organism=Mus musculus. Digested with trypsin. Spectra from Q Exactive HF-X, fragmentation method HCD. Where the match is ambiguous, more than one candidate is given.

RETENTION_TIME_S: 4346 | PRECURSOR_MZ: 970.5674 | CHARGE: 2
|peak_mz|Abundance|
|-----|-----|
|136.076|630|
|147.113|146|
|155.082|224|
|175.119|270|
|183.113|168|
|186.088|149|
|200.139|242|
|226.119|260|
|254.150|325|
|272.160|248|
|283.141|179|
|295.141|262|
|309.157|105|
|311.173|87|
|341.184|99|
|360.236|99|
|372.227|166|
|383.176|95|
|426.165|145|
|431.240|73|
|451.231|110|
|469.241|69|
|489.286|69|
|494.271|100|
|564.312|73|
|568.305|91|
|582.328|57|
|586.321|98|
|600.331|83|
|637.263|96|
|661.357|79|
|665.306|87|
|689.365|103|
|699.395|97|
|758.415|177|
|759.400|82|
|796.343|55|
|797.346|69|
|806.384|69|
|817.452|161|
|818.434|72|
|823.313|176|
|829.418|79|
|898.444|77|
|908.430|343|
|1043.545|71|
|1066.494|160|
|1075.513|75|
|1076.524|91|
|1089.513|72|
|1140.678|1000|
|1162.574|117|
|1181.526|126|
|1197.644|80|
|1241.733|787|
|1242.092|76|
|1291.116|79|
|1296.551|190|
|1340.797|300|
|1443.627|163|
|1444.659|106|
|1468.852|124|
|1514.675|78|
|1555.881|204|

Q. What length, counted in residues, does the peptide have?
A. It contains 18 residues.

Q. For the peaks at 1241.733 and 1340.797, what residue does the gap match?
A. Taking the difference yields 99.064, in agreement with valine (V), residue mass 99.068.

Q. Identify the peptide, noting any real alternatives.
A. LSALSQVTPLLTNIEKGR
Certainty: 0.90

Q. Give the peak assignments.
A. 175.119 -> y1 | 183.113 -> b2-H2O | 254.150 -> b3-H2O | 272.160 -> b3 | 360.236 -> y3 | 489.286 -> y4 | 582.328 -> b6-H2O | 600.331 -> b6 | 699.395 -> b7 | 817.452 -> y7 | 1140.678 -> y10 | 1241.733 -> y11 | 1340.797 -> y12 | 1468.852 -> y13 | 1555.881 -> y14

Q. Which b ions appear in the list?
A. b3, b6 and b7.

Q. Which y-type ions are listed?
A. y1, y3, y4, y7, y10, y11, y12, y13 and y14.

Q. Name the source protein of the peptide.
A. LINE-1 type transposase domain-containing protein 1 (L1td1, Q587J6), residues 494 to 511.